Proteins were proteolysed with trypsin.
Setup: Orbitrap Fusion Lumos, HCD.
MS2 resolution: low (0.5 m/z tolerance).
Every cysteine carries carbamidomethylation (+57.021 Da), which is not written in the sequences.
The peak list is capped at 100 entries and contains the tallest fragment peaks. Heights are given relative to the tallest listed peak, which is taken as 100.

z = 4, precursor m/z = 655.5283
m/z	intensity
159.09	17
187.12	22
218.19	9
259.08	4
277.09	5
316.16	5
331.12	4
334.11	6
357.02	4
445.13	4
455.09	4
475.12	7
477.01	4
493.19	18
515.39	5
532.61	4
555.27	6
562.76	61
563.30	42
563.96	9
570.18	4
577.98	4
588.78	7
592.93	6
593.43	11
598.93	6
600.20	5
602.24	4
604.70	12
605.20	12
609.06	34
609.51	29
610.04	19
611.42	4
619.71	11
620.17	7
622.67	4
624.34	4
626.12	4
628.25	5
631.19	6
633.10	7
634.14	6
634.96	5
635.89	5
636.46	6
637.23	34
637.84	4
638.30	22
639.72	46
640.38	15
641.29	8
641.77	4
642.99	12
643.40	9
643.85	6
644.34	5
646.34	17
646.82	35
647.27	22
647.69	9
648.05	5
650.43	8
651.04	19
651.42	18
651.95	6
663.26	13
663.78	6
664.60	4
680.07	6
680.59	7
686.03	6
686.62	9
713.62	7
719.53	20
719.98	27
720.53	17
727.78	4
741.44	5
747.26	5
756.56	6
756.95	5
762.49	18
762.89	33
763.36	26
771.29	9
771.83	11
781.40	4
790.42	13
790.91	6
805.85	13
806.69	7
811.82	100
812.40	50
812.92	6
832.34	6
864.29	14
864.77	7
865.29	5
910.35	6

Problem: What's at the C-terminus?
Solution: The residue is lysine (K).

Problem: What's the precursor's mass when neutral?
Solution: 2618.084 Da, from (m/z − 1.00728) × 4.

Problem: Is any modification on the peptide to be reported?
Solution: Yes: oxidation on M3 and oxidation on M19.

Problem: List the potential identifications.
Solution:
  GEM[Oxidation]ETEAKGESESEAKGEM[Oxidation]ETEAK [secure, 99%]

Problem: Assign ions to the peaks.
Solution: 218.19 [y2], 910.35 [y8], 663.26 [y12 2+], 771.83 [y14 2+], 762.89 [y21 3+], 811.82 [y22 3+], 187.12 [b2], 334.11 [b3], 159.09 [a2], 619.71 [y11 2+ or y17 3+], 864.29 [y16 2+ or a8], 651.04 [p-H2O 4+]